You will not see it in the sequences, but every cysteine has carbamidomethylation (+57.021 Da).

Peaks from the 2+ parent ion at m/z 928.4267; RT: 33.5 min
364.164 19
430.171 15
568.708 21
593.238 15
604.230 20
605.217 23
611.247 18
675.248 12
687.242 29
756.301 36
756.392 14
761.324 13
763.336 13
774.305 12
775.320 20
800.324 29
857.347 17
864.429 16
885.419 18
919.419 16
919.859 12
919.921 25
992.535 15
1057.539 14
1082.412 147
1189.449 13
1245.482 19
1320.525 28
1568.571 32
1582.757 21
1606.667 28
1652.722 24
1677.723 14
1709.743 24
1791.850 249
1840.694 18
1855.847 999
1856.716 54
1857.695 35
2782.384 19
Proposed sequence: SADM(+15.99)EHLGIM(+15.99)GPMIHGK (moderate) / SADM(+15.99)EHLGIMGPM(+15.99)IHGK (very low)
Localization is not certain.
Precursor neutral mass: 1854.839 Da
Labelled peaks (top candidate):
y14: 1582.76
b6: 687.24
b7: 800.32
b8: 857.35
b15: 1652.72
b16: 1709.74
y10-CH4SO: 992.54
parent-H2O²⁺: 919.42
parent-NH3²⁺: 919.92
parent: 1855.85

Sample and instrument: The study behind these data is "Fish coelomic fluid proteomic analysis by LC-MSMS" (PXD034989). Cleavage enzyme: trypsin. Data were collected on timsTOF Pro.